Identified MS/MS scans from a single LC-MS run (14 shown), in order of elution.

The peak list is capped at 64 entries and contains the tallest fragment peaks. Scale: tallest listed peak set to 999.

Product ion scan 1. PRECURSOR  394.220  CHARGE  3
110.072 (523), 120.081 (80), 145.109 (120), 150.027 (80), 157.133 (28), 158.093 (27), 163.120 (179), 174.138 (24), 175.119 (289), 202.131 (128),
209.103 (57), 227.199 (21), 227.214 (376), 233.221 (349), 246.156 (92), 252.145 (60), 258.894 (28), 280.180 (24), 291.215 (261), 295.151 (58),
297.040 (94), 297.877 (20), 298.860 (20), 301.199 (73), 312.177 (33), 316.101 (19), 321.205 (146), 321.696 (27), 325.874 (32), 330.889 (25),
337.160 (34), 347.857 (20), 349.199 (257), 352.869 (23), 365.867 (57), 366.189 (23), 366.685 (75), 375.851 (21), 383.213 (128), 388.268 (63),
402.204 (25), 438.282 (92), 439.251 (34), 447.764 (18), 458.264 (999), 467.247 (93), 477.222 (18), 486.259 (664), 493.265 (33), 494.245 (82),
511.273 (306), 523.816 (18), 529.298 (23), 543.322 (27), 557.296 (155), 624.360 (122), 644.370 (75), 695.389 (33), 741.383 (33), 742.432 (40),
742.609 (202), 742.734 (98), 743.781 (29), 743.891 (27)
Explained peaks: y1 (175.119) | y2 (312.177) | y3 (383.213) | y4 (511.273) | y5 (624.360) | y6 (695.389) | b1 (202.131) | b2 (349.199) | b3 (486.259) | b4 (557.296) | y1-NH3 (158.093) | y2-NH3 (295.151) | y3-NH3 (366.189) | y4-H2O (493.265) | y4-NH3 (494.245) | a1 (174.138) | a2 (321.205) | a3 (458.264) | a4 (529.298) | HA internal (209.103) | QAH internal (337.160) | immonium H (110.072) | immonium F (120.081) | tag ion (145.109)
First choice: (+144.10)-GFHAIQAHR (near certain)
Mods: an iTRAQ 4-plex tag on the N-terminus | Molecular formula: C50[13C]3H81N18[15N]O12 | Calculated mass: 1179.6383 Da | Bond coverage: 8 of 8

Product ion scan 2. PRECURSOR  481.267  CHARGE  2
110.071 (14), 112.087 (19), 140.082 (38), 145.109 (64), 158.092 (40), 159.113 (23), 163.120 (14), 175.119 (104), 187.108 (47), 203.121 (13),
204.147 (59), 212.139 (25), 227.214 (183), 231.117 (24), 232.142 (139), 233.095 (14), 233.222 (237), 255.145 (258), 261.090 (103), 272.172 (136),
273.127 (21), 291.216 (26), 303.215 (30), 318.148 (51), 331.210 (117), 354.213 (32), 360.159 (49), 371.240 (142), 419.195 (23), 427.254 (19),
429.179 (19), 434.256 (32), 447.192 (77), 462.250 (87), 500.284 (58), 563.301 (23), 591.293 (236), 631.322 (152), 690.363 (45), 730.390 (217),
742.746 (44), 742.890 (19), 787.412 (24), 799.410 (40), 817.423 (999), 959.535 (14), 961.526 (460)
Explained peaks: y1 (175.119) | y2 (272.172) | y3 (371.240) | y4 (500.284) | y5 (631.322) | y6 (730.390) | b1 (232.142) | b2 (331.210) | b3 (462.250) | b4 (591.293) | b5 (690.363) | b6 (787.412) | y1-NH3 (158.092) | y2-NH3 (255.145) | y3-NH3 (354.213) | a1 (204.147) | a2 (303.215) | a3 (434.256) | a4 (563.301) | p (961.526) | VM-CO internal (203.121) | VM internal (231.117) | ME-CO internal (233.095) | ME internal (261.090) | VME internal (360.159) | immonium R-NH3 (112.087) | tag ion (145.109)
First choice: (+144.10)-SVMEVPR (near certain)
Mods: an iTRAQ 4-plex tag on the N-terminus | Molecular formula: C38[13C]3H72N11[15N]O12S | Calculated mass: 960.5184 Da | Bond coverage: 6 of 6

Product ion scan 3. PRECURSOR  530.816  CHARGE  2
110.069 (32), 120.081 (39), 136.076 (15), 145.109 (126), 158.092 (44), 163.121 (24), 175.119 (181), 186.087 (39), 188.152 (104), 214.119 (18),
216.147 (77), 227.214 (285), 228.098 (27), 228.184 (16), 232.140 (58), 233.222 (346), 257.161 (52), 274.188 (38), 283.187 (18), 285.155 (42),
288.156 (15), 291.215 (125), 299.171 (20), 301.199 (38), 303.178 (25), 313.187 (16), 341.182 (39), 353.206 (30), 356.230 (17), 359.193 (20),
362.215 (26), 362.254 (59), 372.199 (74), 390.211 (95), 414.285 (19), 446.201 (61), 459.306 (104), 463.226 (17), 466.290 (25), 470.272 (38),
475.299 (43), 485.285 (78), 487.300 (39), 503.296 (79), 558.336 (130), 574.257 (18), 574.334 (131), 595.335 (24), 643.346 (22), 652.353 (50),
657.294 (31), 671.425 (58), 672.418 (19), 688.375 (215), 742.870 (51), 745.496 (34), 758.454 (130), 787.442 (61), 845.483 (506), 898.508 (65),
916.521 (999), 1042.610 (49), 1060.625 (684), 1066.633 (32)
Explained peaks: y1 (175.119) | y2 (274.188) | y4 (487.300) | y5 (558.336) | y6 (671.425) | y7 (758.454) | y8 (845.483) | b1 (216.147) | b2 (303.178) | b3 (390.211) | b4 (503.296) | b5 (574.334) | b6 (688.375) | b7 (787.442) | y1-NH3 (158.092) | y2-NH3 (257.161) | y3-NH3 (356.230) | y4-NH3 (470.272) | b3-H2O (372.199) | b4-H2O (485.285) | a1 (188.152) | a3 (362.215) | a4 (475.299) | p (1060.625) | ANV internal (285.155) | SSI internal (288.156) | IAN internal (299.171) | NVV internal (313.187) | SSIA internal (359.193) | tag ion (145.109)
First choice: (+144.10)-ASSIANVVR (near certain)
Mods: an iTRAQ 4-plex tag on the N-terminus | Molecular formula: C42[13C]3H81N14[15N]O14 | Calculated mass: 1059.6158 Da | Bond coverage: 8 of 8

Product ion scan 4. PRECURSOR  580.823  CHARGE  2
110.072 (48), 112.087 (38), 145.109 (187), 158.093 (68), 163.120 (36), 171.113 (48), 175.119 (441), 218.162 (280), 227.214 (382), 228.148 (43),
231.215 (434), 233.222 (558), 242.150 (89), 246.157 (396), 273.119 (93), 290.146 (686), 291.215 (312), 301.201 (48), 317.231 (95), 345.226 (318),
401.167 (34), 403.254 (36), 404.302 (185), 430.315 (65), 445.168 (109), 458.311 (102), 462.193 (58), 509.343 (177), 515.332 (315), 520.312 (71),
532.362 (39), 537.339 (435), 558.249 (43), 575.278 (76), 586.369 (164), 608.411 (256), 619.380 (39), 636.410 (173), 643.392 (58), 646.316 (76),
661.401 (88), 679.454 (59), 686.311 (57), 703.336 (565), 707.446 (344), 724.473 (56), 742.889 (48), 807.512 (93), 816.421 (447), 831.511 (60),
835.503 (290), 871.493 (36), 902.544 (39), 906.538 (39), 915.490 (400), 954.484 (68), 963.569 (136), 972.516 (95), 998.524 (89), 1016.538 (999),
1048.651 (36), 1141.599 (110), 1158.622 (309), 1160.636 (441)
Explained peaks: y1 (175.119) | y2 (290.146) | y4 (462.193) | y5 (575.278) | y6 (646.316) | y7 (703.336) | y8 (816.421) | y9 (915.490) | b1 (246.157) | b2 (345.226) | b3 (458.311) | b4 (515.332) | b5 (586.369) | b8 (871.493) | y1-NH3 (158.093) | y2-NH3 (273.119) | y4-NH3 (445.168) | y5-NH3 (558.249) | y7-NH3 (686.311) | a1 (218.162) | a2 (317.231) | a3 (430.315) | p (1160.636) | IG internal (171.113) | IGA internal (242.150) | IGDD internal (401.167) | immonium R-NH3 (112.087) | tag ion (145.109)
First choice: (+144.10)-TVIGAIGDDR (near certain)
Mods: an iTRAQ 4-plex tag on the N-terminus | Molecular formula: C46[13C]3H85N14[15N]O17 | Calculated mass: 1159.6319 Da | Bond coverage: 8 of 9

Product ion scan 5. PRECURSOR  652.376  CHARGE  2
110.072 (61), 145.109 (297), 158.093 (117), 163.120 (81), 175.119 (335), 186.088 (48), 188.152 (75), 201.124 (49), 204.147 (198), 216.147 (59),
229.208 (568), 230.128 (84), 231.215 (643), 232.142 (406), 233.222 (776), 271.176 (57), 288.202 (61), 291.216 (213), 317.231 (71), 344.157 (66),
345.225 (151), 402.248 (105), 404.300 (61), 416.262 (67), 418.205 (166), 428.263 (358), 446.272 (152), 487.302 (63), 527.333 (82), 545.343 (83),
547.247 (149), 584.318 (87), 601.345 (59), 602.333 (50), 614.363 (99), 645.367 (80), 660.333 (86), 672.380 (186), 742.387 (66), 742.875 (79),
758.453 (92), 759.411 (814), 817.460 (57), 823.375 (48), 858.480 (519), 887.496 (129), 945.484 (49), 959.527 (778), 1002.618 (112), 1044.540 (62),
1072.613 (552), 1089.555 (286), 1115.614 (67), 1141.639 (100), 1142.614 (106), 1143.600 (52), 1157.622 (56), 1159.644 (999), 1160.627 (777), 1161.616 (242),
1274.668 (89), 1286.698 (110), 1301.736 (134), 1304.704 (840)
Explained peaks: y1 (175.119) | y2 (288.202) | y3 (416.262) | y4 (487.302) | y5 (601.345) | y6 (672.380) | y7 (759.411) | y8 (858.480) | y9 (959.527) | y10 (1072.613) | b1 (232.142) | b2 (345.225) | b3 (446.272) | b4 (545.343) | b7 (817.460) | y1-NH3 (158.093) | y2-NH3 (271.176) | y5-NH3 (584.318) | y7-NH3 (742.387) | b3-H2O (428.263) | b4-H2O (527.333) | b5-H2O (614.363) | a1 (204.147) | a2 (317.231) | SANA internal (344.157) | tag ion (145.109)
First choice: (+144.10)-SLTVSANAQLR (near certain)
Mods: an iTRAQ 4-plex tag on the N-terminus | Molecular formula: C52[13C]3H98N17[15N]O18 | Calculated mass: 1302.7377 Da | Bond coverage: 10 of 10
Likely co-fragmented peptide: (+144.10)-ASDEIQTALGR (2+), giving b3 (418.205) | b4 (547.247) | y6 (645.367) | b5 (660.333) | y7 (758.453) | y8 (887.496) | y10 (1089.555)

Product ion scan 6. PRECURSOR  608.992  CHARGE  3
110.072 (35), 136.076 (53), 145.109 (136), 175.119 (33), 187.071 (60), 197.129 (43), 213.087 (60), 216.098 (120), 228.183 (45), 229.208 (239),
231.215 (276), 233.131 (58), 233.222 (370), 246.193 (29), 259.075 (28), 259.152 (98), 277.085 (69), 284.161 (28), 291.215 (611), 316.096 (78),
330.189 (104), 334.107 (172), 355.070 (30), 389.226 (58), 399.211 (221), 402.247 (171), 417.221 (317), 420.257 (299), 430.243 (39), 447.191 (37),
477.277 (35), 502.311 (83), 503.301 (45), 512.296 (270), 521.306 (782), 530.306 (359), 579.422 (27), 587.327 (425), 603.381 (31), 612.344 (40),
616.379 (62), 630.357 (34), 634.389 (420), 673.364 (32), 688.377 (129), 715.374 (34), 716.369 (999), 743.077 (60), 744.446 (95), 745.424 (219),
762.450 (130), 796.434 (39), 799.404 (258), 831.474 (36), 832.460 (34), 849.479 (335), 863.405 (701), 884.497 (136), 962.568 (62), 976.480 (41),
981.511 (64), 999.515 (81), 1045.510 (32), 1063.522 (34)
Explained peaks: y1 (291.215) | y2 (420.257) | y3 (521.306) | y4 (634.389) | y5 (762.450) | y6 (849.479) | y7 (962.568) | b1 (259.152) | b2 (330.189) | b3 (417.221) | b4 (530.306) | b5 (587.327) | b6 (716.369) | b7 (863.405) | b8 (976.480) | b9 (1063.522) | y2-H2O (402.247) | y4-H2O (616.379) | y5-NH3 (745.424) | y6-H2O (831.474) | y6-NH3 (832.460) | b3-H2O (399.211) | b4-H2O (512.296) | b7-CH4SO (799.404) | b9-H2O (1045.510) | a3 (389.226) | a4 (502.311) | a6 (688.377) | GE internal (187.071) | SQ internal (216.098) | EM(+15.99)-H2O internal (259.075) | EM(+15.99) internal (277.085) | GEM(+15.99)-H2O internal (316.096) | GEM(+15.99) internal (334.107) | LGEM(+15.99) internal (447.191) | tag ion (145.109)
First choice: (+144.10)-NASLGEM(+15.99)ISQLTEK(+144.10) (near certain)
Mods: an iTRAQ 4-plex tag on the N-terminus, oxidation on M7 and an iTRAQ 4-plex tag on K14 | Molecular formula: C71[13C]6H133N19[15N]2O27S | Calculated mass: 1823.9542 Da | Bond coverage: 13 of 13

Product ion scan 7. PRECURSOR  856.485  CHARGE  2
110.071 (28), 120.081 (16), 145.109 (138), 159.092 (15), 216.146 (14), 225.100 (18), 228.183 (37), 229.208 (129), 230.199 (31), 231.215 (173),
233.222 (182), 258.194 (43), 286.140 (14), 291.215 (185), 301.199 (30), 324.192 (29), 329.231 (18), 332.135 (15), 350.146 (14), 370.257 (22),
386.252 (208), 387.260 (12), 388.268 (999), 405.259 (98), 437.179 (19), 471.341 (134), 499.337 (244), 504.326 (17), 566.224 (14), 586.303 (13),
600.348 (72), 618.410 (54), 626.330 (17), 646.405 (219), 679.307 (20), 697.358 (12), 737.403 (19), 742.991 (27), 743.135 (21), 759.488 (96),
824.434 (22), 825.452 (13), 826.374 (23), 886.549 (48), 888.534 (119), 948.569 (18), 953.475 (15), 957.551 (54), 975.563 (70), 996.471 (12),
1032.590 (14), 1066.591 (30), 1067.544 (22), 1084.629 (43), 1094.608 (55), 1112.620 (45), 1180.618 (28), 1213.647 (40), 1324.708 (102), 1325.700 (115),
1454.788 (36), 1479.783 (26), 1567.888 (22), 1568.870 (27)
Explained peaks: y1 (291.215) | y2 (388.268) | y4 (600.348) | y5 (737.403) | y6 (824.434) | y7 (953.475) | y12 (1454.788) | b1 (258.194) | b2 (329.231) | b3 (386.252) | b4 (499.337) | b5 (646.405) | b6 (759.488) | b7 (888.534) | b8 (975.563) | b9 (1112.620) | b11 (1324.708) | y2-H2O (370.257) | b8-H2O (957.551) | b9-H2O (1094.608) | a1 (230.199) | a4 (471.341) | a5 (618.410) | a9 (1084.629) | SH internal (225.100) | HPD internal (350.146) | SHPD internal (437.179) | immonium H (110.071) | immonium F (120.081) | tag ion (145.109) | b11 13C (1325.700)
First choice: (+144.10)-LAGLFLESHPDPK(+144.10) (near certain)
Mods: an iTRAQ 4-plex tag on the N-terminus and an iTRAQ 4-plex tag on K13 | Molecular formula: C74[13C]6H126N18[15N]2O21 | Calculated mass: 1710.9548 Da | Bond coverage: 11 of 12

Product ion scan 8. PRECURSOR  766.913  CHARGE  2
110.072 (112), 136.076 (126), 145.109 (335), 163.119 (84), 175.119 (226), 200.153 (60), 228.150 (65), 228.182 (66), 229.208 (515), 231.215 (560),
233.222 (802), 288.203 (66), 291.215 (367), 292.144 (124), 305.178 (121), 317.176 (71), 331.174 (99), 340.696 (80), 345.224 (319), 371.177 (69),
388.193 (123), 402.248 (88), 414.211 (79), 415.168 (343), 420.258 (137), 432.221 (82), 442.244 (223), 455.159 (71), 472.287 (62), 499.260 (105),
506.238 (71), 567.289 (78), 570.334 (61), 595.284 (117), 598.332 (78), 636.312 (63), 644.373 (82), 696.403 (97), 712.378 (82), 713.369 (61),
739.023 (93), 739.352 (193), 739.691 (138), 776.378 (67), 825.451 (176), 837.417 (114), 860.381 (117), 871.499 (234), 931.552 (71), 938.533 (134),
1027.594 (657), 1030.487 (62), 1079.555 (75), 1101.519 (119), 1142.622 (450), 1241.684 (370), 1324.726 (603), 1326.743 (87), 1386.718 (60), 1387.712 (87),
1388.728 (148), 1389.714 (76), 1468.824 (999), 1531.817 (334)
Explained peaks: y1 (291.215) | y2 (420.258) | y4 (696.403) | y5 (825.451) | y6 (938.533) | b2 (331.174) | b3 (432.221) | b4 (595.284) | b6 (837.417) | y2-H2O (402.248) | b3-H2O (414.211) | a4 (567.289) | immonium Y (136.076) | tag ion (145.109)
First choice: (+144.10)-ADTYIEYLEK(+144.10) (very likely)
Mods: an iTRAQ 4-plex tag on the N-terminus and an iTRAQ 4-plex tag on K10 | Molecular formula: C65[13C]6H109N13[15N]2O22 | Calculated mass: 1531.8014 Da | Bond coverage: 7 of 9

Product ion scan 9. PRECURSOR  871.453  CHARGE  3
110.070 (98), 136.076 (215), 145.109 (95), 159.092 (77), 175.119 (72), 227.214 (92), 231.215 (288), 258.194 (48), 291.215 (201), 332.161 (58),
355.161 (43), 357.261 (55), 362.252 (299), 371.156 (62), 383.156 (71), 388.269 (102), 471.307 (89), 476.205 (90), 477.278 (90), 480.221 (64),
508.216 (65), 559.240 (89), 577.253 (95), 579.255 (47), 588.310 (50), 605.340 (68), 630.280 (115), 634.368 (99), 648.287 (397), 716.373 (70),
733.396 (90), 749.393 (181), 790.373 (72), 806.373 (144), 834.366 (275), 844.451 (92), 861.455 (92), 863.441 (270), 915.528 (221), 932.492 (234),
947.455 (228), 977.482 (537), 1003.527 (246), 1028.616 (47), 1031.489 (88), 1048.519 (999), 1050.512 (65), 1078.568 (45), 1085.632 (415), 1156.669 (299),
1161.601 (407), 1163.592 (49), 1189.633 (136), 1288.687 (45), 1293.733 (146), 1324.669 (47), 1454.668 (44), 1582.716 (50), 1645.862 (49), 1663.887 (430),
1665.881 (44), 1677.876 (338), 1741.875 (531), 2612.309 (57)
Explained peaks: y1 (291.215) | y2 (362.252) | y3 (477.278) | y4 (605.340) | y5 (733.396) | y6 (861.455) | y7 (932.492) | y8 (1003.527) | y10 (1189.633) | y11 (1288.687) | b1 (258.194) | b2 (357.261) | b4 (471.307) | b5 (634.368) | b6 (749.393) | b7 (863.441) | b8 (977.482) | b9 (1048.519) | b10 (1161.601) | b11 (1324.669) | y4-NH3 (588.310) | y5-NH3 (716.373) | b9-NH3 (1031.489) | immonium Y (136.076) | tag ion (145.109)
First choice: (+144.10)-LVGGYDNNALYVSVAAQQQDAK(+144.10) (near certain)
Mods: an iTRAQ 4-plex tag on the N-terminus and an iTRAQ 4-plex tag on K22 | Molecular formula: C109[13C]6H182N30[15N]2O37 | Calculated mass: 2611.3486 Da | Bond coverage: 19 of 21

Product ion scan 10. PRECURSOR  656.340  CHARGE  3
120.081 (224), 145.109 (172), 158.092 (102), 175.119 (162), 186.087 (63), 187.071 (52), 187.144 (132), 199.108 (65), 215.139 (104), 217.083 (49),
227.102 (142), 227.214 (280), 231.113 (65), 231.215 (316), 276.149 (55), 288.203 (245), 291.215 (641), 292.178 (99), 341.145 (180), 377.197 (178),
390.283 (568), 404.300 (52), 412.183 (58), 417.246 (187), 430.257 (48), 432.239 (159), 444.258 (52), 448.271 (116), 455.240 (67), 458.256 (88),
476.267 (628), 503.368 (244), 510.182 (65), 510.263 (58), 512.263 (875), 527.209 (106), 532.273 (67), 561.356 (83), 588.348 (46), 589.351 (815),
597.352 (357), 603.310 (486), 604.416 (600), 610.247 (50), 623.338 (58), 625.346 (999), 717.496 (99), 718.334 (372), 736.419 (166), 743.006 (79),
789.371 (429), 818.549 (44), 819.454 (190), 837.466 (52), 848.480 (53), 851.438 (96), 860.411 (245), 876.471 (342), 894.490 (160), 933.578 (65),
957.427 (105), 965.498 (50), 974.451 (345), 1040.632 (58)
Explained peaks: y1 (175.119) | y2 (288.203) | y3 (417.246) | y4 (532.273) | y5 (603.310) | y6 (718.334) | y7 (789.371) | y8 (860.411) | y9 (974.451) | b1 (276.149) | b2 (377.197) | b3 (476.267) | b4 (589.351) | b5 (736.419) | b6 (837.466) | b7 (894.490) | y1-NH3 (158.092) | y9-NH3 (957.427) | b3-H2O (458.256) | b6-H2O (819.454) | b7-H2O (876.471) | a3 (448.271) | a4 (561.356) | NA internal (186.087) | AD internal (187.071) | immonium F (120.081) | tag ion (145.109)
First choice: (+144.10)-MTVLFTGVNAADADEIR (near certain)
Mods: an iTRAQ 4-plex tag on the N-terminus | Molecular formula: C82[13C]3H139N22[15N]O28S | Calculated mass: 1965.9952 Da | Bond coverage: 16 of 16
Likely co-fragmented peptide: (+144.10)-FYGIPENADTITLVK(+144.10) (3+), giving y1 (291.215) | y2 (390.283) | b2 (455.240) | y3 (503.368) | b3 (512.263) | y4 (604.416) | b4 (625.346) | y5 (717.496) | y6 (818.549) | b6 (851.438) | y7 (933.578)

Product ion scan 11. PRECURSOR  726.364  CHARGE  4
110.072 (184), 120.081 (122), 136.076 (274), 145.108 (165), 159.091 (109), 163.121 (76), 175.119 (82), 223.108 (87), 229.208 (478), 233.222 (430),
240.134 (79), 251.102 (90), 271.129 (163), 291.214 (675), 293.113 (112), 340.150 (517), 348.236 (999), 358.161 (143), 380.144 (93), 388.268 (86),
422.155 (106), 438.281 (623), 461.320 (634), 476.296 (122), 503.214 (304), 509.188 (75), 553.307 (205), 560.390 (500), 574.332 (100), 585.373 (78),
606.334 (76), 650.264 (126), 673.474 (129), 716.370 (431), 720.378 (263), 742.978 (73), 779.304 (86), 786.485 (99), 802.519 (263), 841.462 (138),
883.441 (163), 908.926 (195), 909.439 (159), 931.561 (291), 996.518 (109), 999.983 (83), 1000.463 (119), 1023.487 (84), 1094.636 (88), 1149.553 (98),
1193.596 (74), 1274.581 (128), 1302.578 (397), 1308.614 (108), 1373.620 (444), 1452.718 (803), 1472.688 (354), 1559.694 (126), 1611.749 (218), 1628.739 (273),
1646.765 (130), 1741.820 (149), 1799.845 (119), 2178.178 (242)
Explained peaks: y1 (291.214) | y2 (438.281) | y3 (553.307) | y4 (716.370) | b10 (1302.578) | b11 (1373.620) | b12 (1472.688) | b13 (1559.694) | b14 (1646.765) | b16²⁺ (908.926) | b14-H2O (1628.739) | b15-H2O (1741.820) | b16-NH3 (1799.845) | b18-H2O²⁺ (999.983) | a10 (1274.581) | immonium H (110.072) | immonium F (120.081) | immonium Y (136.076) | tag ion (145.108)
First choice: (+144.10)-TENQENGTFHAVSSLGLSAVYDFK(+144.10) (very likely)
Mods: an iTRAQ 4-plex tag on the N-terminus and an iTRAQ 4-plex tag on K24 | Molecular formula: C123[13C]6H196N32[15N]2O42 | Calculated mass: 2901.4388 Da | Bond coverage: 10 of 23

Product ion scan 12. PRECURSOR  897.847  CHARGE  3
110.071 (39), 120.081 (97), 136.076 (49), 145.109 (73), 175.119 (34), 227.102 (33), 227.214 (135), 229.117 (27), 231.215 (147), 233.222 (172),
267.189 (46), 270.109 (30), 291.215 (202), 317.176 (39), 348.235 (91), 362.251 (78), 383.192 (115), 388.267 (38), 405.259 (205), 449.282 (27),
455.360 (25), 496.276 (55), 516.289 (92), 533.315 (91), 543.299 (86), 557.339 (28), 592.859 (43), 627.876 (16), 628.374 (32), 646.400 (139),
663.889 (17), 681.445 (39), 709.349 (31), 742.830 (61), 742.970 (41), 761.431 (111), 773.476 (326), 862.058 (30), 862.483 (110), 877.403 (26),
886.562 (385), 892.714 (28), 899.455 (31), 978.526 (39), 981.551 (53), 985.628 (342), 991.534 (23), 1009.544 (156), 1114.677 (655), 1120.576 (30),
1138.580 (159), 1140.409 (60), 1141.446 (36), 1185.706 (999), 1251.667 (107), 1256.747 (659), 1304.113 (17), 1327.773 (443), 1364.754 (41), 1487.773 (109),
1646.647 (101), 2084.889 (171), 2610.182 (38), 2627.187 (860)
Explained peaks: y1 (291.215) | y2 (348.235) | y3 (405.259) | y4 (533.315) | y5 (646.400) | y6 (761.431) | y7 (862.483) | y8 (1009.544) | y9 (1138.580) | y10 (1251.667) | y11 (1364.754) | b5 (773.476) | b6 (886.562) | b7 (985.628) | b8 (1114.677) | b9 (1185.706) | b10 (1256.747) | b11 (1327.773) | y4-NH3 (516.289) | y8-H2O (991.534) | y8-H2O²⁺ (496.276) | y9-H2O (1120.576) | VE internal (229.117) | immonium F (120.081) | tag ion (145.109)
First choice: (+144.10)-K(+144.10)LGGEIVEAAAILEFTDLQGGK(+144.10) (near certain)
Mods: an iTRAQ 4-plex tag on the N-terminus, an iTRAQ 4-plex tag on K1 and an iTRAQ 4-plex tag on K22 | Molecular formula: C113[13C]9H203N28[15N]3O36 | Calculated mass: 2690.5220 Da | Bond coverage: 17 of 21

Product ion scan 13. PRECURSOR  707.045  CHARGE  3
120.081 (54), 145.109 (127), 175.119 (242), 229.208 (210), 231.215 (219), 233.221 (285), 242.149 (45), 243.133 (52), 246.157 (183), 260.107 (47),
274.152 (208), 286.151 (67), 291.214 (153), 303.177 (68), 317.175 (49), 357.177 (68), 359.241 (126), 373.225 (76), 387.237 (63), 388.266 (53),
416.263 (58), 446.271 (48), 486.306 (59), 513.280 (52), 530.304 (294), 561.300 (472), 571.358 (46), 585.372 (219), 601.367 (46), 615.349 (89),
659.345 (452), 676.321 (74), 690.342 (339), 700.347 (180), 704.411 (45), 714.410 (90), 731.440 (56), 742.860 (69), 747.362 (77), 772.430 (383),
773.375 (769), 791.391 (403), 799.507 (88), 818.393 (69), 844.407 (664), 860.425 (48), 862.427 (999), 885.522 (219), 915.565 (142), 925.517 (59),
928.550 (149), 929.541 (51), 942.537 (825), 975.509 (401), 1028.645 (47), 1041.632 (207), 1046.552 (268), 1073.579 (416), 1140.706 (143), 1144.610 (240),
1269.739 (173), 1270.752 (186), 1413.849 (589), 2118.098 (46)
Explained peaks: y1 (175.119) | y2 (303.177) | y3 (416.263) | y4 (530.304) | y5 (659.345) | y6 (772.430) | y7 (885.522) | y8 (942.537) | y9 (1073.579) | y10 (1144.610) | b1 (246.157) | b2 (359.241) | b3 (446.271) | b4 (561.300) | b5 (690.342) | b6 (791.391) | b7 (862.427) | b8 (975.509) | b9 (1046.552) | y2-NH3 (286.151) | y4-NH3 (513.280) | y8-NH3 (925.517) | b6-H2O (773.375) | b7-H2O (844.407) | LQ internal (242.149) | IE internal (243.133) | AMG internal (260.107) | IEN internal (357.177) | tag ion (145.109)
First choice: (+144.10)-TISDETALAMGLIENLQR (near certain)
Mods: an iTRAQ 4-plex tag on the N-terminus | Molecular formula: C87[13C]3H155N24[15N]O31S | Calculated mass: 2118.1113 Da | Bond coverage: 17 of 17
Likely co-fragmented peptide: (+144.10)-EVLEVVLELAR (2+), giving b3 (486.306) | y5 (601.367) | b4 (615.349) | b5 (714.410) | y7 (799.507) | y8 (928.550) | y9 (1041.632)

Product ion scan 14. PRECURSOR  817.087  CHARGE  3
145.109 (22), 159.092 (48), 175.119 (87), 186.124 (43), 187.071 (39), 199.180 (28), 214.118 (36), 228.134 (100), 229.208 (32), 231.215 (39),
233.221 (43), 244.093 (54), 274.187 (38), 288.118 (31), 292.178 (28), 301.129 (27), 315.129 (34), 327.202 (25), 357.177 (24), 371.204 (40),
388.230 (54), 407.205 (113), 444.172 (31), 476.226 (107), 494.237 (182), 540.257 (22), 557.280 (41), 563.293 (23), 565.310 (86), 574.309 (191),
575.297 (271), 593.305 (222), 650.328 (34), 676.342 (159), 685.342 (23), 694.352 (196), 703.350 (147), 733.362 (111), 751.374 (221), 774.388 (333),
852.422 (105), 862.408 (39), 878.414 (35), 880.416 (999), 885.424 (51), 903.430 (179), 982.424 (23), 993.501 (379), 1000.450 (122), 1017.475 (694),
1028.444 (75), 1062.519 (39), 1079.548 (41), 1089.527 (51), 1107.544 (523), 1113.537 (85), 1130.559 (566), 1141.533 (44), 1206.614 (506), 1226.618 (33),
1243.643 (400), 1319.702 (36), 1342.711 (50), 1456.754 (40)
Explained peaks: y1 (175.119) | y2 (274.187) | y3 (388.230) | y4 (574.309) | y5 (703.350) | y6 (774.388) | y7 (903.430) | y8 (1017.475) | y9 (1130.559) | y10 (1243.643) | y11 (1342.711) | y12 (1456.754) | y19²⁺ (1079.548) | b1 (292.178) | b2 (407.205) | b3 (494.237) | b4 (593.305) | b5 (694.352) | b6 (751.374) | b7 (880.416) | b8 (993.501) | b9 (1107.544) | b10 (1206.614) | b11 (1319.702) | y3-NH3 (371.204) | y4-NH3 (557.280) | y5-H2O (685.342) | y7-H2O (885.424) | y8-NH3 (1000.450) | y9-NH3 (1113.537) | y10-NH3 (1226.618) | b3-H2O (476.226) | b4-H2O (575.297) | b5-H2O (676.342) | b6-H2O (733.362) | b7-H2O (862.408) | b9-H2O (1089.527) | a4 (565.310) | a7 (852.422) | NV-CO internal (186.124) | GE internal (187.071) | NV internal (214.118) | LN internal (228.134) | NE internal (244.093) | TGE internal (288.118) | WN internal (301.129) | NEA internal (315.129) | LNV internal (327.202) | ELN internal (357.177) | NEAE internal (444.172) | immonium W (159.092) | tag ion (145.109)
First choice: (+144.10)-FDSVTGELNVLINEAEWNVR (near certain)
Mods: an iTRAQ 4-plex tag on the N-terminus | Molecular formula: C106[13C]3H169N28[15N]O35 | Calculated mass: 2448.2407 Da | Bond coverage: 19 of 19

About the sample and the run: Taxon: Neisseria gonorrhoeae. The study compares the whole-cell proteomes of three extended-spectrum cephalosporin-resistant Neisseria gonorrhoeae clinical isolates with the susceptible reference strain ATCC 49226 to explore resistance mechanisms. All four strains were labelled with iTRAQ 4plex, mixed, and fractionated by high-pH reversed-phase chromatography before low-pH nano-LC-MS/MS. Conditions of this sample: material: cells; medium: GC agar; time: 20 h growth; extract: whole-cell lysate, tryptic peptides; itraq channels: reference strain ATCC 49226 (114) and three cephalosporin-resistant clinical isolates (115, 116, 117). Proteins were proteolysed with trypsin. The mass spectrometer used for acquisition was Q Exactive.